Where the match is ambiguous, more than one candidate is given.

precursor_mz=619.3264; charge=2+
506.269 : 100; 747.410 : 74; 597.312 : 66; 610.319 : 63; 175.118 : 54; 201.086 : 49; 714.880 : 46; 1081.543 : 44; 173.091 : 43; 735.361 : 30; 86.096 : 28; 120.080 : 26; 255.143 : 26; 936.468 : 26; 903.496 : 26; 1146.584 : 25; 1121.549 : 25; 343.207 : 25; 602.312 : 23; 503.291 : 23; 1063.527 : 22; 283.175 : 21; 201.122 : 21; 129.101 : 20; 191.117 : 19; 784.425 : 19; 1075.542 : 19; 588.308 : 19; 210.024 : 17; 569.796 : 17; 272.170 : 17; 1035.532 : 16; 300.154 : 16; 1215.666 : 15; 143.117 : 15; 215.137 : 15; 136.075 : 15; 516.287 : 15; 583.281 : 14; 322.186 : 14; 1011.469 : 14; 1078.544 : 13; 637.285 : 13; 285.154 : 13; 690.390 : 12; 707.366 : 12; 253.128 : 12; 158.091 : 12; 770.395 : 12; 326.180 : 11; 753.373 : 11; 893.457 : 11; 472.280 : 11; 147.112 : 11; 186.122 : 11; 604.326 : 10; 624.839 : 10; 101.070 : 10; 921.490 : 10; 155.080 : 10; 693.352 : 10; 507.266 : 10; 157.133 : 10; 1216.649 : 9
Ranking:
  VGQSIVETIGGR with a sodium ion in place of a proton (+21.982 Da); the site is not settled 0.90
Measured neutral mass: 1236.638 Da
Peak annotations: y_1 175.118, y_5 503.291, y_7 753.373, y_10 1081.543, y_11++ 569.796, b_3 285.154, b_7 735.361, b_11 1063.527, y_1-NH3 158.091, y_6-NH3 637.285, y_9-NH3 936.468, y_11-NH3 1121.549, a_2 129.101, a_7 707.366, a_11 1035.532, precursor-H2O++ 610.319, imm L/I 86.096, imm Q 101.070

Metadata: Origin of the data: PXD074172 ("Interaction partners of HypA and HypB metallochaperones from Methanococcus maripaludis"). The sample is from Methanococcus maripaludis. The study identifies proteins that interact with the nickel metallochaperones HypA and HypB in the methanogen Methanococcus maripaludis. Strep-tagged HypA or HypB was overexpressed in M. maripaludis and affinity purified, and co-purifying proteins were identified by LC-MS/MS. The sample: material: Strep-Tactin affinity-purified protein complexes. Digested with trypsin. Instrument = Orbitrap Fusion Lumos.